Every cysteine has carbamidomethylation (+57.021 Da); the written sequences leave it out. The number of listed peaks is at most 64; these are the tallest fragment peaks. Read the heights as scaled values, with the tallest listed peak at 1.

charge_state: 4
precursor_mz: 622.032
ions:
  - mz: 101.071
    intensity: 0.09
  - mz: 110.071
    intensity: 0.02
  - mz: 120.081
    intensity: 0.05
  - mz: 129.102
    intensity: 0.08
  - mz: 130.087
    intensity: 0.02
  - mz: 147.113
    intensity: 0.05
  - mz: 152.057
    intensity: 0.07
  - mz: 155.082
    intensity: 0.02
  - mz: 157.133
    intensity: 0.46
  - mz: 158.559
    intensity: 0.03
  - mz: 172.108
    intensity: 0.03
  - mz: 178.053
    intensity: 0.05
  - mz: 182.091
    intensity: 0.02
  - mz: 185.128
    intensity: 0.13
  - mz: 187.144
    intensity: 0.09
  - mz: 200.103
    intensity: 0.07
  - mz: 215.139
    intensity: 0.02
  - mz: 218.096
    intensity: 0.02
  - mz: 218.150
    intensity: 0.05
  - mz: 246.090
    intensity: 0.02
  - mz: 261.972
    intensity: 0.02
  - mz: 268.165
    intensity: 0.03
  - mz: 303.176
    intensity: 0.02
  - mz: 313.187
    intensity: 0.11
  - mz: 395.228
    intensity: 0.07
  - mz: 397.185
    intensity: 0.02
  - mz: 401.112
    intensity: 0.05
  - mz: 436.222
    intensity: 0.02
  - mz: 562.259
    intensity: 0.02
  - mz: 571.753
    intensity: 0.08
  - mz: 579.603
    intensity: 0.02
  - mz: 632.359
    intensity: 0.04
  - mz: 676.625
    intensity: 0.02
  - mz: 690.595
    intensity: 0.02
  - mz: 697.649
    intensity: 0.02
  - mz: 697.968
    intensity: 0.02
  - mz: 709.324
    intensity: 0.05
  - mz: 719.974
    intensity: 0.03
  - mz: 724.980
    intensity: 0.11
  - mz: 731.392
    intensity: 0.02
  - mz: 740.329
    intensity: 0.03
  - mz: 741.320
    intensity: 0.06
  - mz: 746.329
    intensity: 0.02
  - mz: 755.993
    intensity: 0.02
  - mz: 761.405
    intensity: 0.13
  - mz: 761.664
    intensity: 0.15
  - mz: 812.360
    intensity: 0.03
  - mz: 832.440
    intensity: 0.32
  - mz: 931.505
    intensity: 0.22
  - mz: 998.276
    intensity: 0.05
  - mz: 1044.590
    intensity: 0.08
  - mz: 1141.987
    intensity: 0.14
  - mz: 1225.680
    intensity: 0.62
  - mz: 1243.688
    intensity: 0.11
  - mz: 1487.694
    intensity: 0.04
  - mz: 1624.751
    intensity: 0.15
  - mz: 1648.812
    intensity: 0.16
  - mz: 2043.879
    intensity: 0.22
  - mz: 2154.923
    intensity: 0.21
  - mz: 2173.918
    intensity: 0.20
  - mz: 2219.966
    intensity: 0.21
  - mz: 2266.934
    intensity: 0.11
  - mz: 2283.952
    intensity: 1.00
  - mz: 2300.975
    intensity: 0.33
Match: ALQECMQHNFSVFREGDAM(ox)AK
Estimated probability: 90%
Elemental formula: C104H161N31O34S3
Calculated monoisotopic mass: 2484.0984 Da
Cleavages seen: 8 of 20
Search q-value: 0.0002
Measured neutral mass: 2484.099 Da
Order taken from the database: A1-L2, C5-Q7, N9-D17, A18-M19
Fragment assignments: 147.11 [y1+], 218.15 [y2+], 436.22 [y4+], 1487.69 [y13+], 1624.75 [y14+], 2043.88 [y17+], 724.98 [y18+++], 2300.98 [y19+], 185.13 [b2+], 313.19 [b3+], 129.10 [y1-H2O+], 130.09 [y1-NH3+], 2154.92 [y18-H2O+], 2283.95 [y19-NH3+], 1141.99 [y19-H2O++], 157.13 [a2+], 101.07 [immonium Q], 110.07 [immonium H], 120.08 [immonium F]

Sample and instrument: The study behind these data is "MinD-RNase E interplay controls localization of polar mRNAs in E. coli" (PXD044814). Sample from Escherichia coli. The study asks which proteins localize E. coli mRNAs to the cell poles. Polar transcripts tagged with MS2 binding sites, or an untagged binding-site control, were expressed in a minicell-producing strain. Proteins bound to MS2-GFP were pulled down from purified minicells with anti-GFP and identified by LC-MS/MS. Conditions of this sample: strain: chi1488 (minicell-producing); material: minicells (cell poles); extract: anti-GFP pull-down of MS2-GFP-bound RNA, on-bead tryptic digest. Cleavage enzyme: trypsin. Acquisition instrument: Q Exactive Plus. Fragments with a clear isotope pattern were recalculated as singly charged ions.